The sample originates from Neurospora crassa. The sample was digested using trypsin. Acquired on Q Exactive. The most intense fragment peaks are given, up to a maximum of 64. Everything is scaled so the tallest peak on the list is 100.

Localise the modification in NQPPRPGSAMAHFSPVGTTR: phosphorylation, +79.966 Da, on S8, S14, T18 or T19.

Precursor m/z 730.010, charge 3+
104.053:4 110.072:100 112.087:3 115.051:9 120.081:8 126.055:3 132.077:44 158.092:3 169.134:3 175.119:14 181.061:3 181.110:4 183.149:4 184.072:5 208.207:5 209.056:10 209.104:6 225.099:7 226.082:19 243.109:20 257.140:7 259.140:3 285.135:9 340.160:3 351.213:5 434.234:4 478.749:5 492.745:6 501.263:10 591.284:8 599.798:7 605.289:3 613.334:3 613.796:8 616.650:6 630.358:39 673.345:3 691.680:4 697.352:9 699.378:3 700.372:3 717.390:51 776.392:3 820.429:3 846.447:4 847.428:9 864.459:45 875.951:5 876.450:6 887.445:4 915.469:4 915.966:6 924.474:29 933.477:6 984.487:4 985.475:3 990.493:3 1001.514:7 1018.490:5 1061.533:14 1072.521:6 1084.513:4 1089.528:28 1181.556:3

The modification resides on S8; written in full, NQPPRPGS[+79.9663]AMAHFSPVGTTR. The signal assigned to y9²⁺ at 501.263, y7 at 717.390 and y8 at 864.459 is compatible with S8 and not with S14. y6 at 630.358, y7 at 717.390 and y8 at 864.459 can be explained by S8 but not by T18. ion(s): y6 at 630.358, y7 at 717.390 and y8 at 864.459 | fits: S8 | does not fit: T19.

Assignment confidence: 99%
Annotation: 110.072 -> imm H, 717.390 -> y7, 864.459 -> y8, 630.358 -> y6, 924.474 -> y18-H3PO4²⁺, 1089.528 -> b11-H3PO4, 243.109 -> b2, 226.082 -> b2-NH3, 175.119 -> y1, 501.263 -> y9²⁺, 847.428 -> y8-NH3, 697.352 -> precursor-H3PO4³⁺, 285.135 -> internal HF, 613.796 -> b12-H3PO4²⁺, 120.081 -> imm F, 225.099 -> b2-H2O, 257.140 -> internal HF-CO, 1001.514 -> y9, 492.745 -> y9-NH3²⁺, 876.450 -> y17-H3PO4²⁺ iso1, 209.104 -> internal AH, 1018.490 -> b10-H3PO4, 875.951 -> y17-H3PO4²⁺, 351.213 -> internal PPR, 434.234 -> y4, 104.053 -> imm M, 181.110 -> internal AH-CO, 846.447 -> y8-H2O, 887.445 -> b9-H3PO4, 984.487 -> y9-NH3, 158.092 -> y1-NH3, 613.334 -> y6-NH3, 673.345 -> b6-NH3, 112.087 -> imm R-NH3, 259.140 -> y2-NH3, 699.378 -> y7-H2O, 340.160 -> b3